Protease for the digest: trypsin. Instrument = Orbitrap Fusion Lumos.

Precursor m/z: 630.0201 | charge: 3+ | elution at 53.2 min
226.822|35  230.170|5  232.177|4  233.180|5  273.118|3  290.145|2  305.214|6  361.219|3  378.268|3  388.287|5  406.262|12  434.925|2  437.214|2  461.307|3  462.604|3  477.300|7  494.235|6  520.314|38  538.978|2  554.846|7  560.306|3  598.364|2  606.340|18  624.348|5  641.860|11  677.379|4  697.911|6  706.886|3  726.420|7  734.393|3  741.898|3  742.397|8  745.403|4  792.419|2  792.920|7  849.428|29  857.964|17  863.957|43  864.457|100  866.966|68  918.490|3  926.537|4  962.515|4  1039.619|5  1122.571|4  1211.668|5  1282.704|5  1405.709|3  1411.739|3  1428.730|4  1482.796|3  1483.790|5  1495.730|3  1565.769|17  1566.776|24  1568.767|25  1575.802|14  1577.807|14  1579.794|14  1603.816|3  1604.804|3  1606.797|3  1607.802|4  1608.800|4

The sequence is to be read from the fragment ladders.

The neutral mass calculated from the precursor m/z 630.0201 and charge 3+ is 1887.038 Da.

y series | from C-terminus | start H2O + H+ (19.018):
y2 290.145: +271.127 = a gap that could be D + R
y3 437.214: +147.069 = F
y4 494.235: +57.021 = G
y5 926.537: +432.302 = K(+304.21)
y6 1039.619: +113.082 = L/I
y8 1211.668: +172.049 = a gap that could be D + G
y9 1282.704: +71.036 = A
y10 1411.739: +129.035 = E
y11 1482.796: +71.057 = A
Mass difference, last y ion to MH+: 405.25 = T with the terminal +304.21

b series, reading in from the N-terminus, initial value a proton (1.007):
b1 406.262: +405.255 = T with the terminal +304.21
b2 477.300: +71.038 = A
b3 606.340: +129.040 = E
b4 677.379: +71.039 = A
b5 734.393: +57.014 = G
b6 849.428: +115.035 = D
b7 962.515: +113.087 = L/I

That gives (tmtpro)-TAEAGDLK(tmtpro)GF<271.127>; these steps do not settle the rest. I and L are not distinguished.

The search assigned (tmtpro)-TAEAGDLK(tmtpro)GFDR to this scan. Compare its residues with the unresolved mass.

DR accounts for the 271.127 gap (calc. 271.128).
The whole peptide comes to 1887.035 Da, against 1887.038 measured.

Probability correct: 0.99
Explained peaks:
273.118 y2-17
290.145 y2
305.214 tag ion
378.268 a1
406.262 b1
437.214 y3
477.300 b2
494.235 y4
520.314 y6(2+)
606.340 b3
624.348 parent-17(3+)
641.860 y9(2+)
677.379 b4
697.911 b8(2+)
726.420 b9(2+)
734.393 b5
741.898 y11(2+)
849.428 b6
926.537 y5
962.515 b7
1039.619 y6
1211.668 y8
1282.704 y9
1411.739 y10
1482.796 y11
1483.790 y11 M+1